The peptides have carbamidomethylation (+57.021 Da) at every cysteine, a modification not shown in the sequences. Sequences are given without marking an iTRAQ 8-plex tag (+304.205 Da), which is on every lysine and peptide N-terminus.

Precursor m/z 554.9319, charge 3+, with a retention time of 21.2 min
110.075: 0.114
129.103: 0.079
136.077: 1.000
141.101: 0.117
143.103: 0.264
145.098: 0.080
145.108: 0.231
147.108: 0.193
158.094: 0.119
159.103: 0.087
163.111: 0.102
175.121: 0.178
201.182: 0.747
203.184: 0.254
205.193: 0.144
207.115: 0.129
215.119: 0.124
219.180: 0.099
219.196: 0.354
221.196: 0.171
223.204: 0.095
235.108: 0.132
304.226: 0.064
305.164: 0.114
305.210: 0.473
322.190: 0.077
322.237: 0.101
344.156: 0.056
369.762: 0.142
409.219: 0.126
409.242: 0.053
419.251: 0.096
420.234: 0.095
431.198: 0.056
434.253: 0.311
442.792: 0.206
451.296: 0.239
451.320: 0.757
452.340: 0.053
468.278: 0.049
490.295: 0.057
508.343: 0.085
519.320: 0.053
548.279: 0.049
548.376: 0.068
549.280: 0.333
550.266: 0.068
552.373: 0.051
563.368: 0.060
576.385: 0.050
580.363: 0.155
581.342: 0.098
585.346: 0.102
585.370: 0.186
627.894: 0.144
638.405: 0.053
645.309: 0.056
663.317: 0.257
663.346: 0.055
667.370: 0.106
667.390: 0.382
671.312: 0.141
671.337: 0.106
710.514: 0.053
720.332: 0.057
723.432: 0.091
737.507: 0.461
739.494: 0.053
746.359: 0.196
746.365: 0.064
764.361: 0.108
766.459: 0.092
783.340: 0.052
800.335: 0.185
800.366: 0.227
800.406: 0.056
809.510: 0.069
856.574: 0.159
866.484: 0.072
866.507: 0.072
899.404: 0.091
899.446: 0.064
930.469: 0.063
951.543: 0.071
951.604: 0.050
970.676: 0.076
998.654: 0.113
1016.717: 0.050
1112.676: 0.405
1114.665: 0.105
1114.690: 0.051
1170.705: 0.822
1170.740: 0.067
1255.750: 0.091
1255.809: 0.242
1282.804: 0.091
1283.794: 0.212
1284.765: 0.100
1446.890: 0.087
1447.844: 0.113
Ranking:
1) EDNTVEDFSFR	high, 90%
Calculated monoisotopic mass: 1661.7840 Da; Mass error: -6.1 ppm; Explained intensity: 17%; Cleavages seen: 9 of 10; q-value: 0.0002; From protein: Protein DCL (Ahy_B06g085710, A0A444YVE1); Protein positions: 161-171; Species: Arachis hypogaea; Observed mass: 1661.774 Da
Peak labels:
158.094	y1-NH3+
175.121	y1+
305.164	y2-NH3+
305.210	whole tag
322.190	y2+
409.219	y3+
434.253	b1+
549.280	b2+
645.309	b3-H2O+
663.317	b3+
671.312	y5+
746.365	b4-H2O+
764.361	b4+
783.340	y6-NH3+
800.366	y6+

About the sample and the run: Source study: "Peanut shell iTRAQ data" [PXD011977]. The sample is from Arachis hypogaea. Protein cleavage by trypsin. Run on TripleTOF 5600.